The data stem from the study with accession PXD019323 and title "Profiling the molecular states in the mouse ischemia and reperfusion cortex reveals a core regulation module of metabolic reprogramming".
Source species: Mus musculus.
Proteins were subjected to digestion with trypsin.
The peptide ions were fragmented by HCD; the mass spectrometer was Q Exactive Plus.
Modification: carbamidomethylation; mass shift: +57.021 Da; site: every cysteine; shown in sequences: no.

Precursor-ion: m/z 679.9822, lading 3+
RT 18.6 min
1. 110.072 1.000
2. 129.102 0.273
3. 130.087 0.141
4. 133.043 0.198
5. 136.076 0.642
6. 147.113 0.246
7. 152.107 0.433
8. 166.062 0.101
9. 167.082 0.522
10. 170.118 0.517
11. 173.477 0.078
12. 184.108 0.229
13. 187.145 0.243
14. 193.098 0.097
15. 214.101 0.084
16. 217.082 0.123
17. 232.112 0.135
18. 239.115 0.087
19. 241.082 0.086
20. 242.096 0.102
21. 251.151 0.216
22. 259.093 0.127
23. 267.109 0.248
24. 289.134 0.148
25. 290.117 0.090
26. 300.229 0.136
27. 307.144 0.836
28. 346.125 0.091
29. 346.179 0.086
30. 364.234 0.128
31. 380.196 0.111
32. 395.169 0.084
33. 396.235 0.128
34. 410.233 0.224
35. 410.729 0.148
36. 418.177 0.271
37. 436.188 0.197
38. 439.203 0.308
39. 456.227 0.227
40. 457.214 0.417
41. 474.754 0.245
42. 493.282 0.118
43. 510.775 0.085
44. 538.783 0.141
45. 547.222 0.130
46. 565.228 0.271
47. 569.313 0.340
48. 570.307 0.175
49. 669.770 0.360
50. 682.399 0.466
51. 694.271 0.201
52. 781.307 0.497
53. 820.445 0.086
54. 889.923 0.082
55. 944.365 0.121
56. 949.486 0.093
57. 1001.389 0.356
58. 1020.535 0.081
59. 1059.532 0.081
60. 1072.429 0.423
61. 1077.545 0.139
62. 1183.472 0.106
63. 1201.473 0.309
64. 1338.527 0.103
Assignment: QMK(+86.04)IIHEAGYSEEECK (high, 90%)
Elemental formula: C86H136N22O31S2
Calculated monoisotopic mass: 2036.9183 Da
Explained intensity: 77%
Bonds covered: 12 of 15
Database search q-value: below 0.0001
Protein match: Guanine nucleotide-binding protein G(i) subunit alpha-1 (Gnai1, B2RSH2)
Protein positions: 52-67
Measured neutral mass: 2036.925 Da
Residues whose order the peaks leave open: Q1-M2, K3-I5
Identified fragments: 110.072: H immonium, 129.102: y1-18, 130.087: y1-17, 133.043: C(cam) immonium, 136.076: Y immonium, 147.113: y1, 217.082: int. SE, 232.112: a2, 239.115: int. HE-28, 241.082: int. EE-18, 242.096: b2-18, 251.151: int. IH, 259.093: int. EE, 267.109: int. HE, 289.134: y2-18, 290.117: y2-17, 307.144: y2, 346.125: int. SEE, 346.179: int. MK(+86.04), 364.234: int. IIH, 380.196: int. IHE, 395.169: int. HEAG, 410.233: b6-18^2, 410.729: b6-17^2, 418.177: y3-18, 436.188: y3, 456.227: b3-18, 457.214: b3-17, 474.754: b7-18^2, 493.282: int. IIHE, 538.783: b9-18^2, 547.222: y4-18, 565.228: y4, 569.313: b4-18, 669.770: y11^2, 682.399: b5-18, 694.271: y5, 781.307: y6, 820.445: b6-17, 889.923: y14^2, 944.365: y7, 949.486: b7-17, 1001.389: y8, 1072.429: y9, 1077.545: b9-17, 1183.472: y10-18, 1201.473: y10, 1338.527: y11